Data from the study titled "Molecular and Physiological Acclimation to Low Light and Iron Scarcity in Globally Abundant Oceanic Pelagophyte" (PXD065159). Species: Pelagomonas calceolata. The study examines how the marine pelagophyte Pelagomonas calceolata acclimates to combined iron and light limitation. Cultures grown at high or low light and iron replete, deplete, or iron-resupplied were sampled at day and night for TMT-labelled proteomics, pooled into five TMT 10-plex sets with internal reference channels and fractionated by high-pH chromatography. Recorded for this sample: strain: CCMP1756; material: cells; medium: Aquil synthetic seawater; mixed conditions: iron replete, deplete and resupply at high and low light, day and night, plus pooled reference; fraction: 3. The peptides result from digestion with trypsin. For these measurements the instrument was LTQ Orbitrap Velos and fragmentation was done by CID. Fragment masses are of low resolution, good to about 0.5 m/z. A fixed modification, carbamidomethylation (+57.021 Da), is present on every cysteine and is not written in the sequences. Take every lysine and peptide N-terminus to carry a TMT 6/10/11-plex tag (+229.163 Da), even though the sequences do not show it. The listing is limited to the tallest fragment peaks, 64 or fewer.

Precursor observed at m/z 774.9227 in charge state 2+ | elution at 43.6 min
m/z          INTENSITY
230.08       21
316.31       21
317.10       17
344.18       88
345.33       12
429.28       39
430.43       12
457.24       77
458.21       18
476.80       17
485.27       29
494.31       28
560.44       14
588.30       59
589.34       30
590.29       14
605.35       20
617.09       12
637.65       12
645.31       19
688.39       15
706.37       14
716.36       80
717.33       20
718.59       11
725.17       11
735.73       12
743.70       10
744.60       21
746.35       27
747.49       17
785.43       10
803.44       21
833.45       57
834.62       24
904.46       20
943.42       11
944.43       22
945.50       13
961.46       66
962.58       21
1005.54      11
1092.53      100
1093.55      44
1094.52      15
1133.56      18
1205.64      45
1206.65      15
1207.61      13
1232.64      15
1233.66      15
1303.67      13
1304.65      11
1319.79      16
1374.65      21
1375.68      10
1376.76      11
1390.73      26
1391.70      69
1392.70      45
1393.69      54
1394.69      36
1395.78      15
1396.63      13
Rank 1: NLMQSTTQVAAR
Match confidence: 99%
Close rivals: none found
Mods: only the fixed ones
Formula: C61[13C]4H114N19[15N]O21S
Precursor mass error: +1.0 ppm
Order not fixed by the main ion series: none
Marked peaks:
* 316.31 = a1
* 344.18 = b1
* 429.28 = a2
* 457.24 = b2
* 458.21 = b2 iso1
* 560.44 = a3
* 588.30 = b3
* 589.34 = b3 iso1
* 645.31 = y6
* 688.39 = a4
* 716.36 = b4
* 717.33 = b4 iso1
* 746.35 = y7
* 785.43 = b5-H2O
* 803.44 = b5
* 833.45 = y8
* 834.62 = y8 iso1
* 904.46 = b6
* 943.42 = y9-H2O
* 944.43 = y9-NH3
* 945.50 = y9-NH3 iso1
* 961.46 = y9
* 962.58 = y9 iso1
* 1005.54 = b7
* 1092.53 = y10
* 1093.55 = y10 iso1
* 1133.56 = b8
* 1205.64 = y11
* 1206.65 = y11 iso1
* 1232.64 = b9
* 1303.67 = b10
* 1304.65 = b10 iso1
* 1374.65 = b11
* 1375.68 = b11 iso1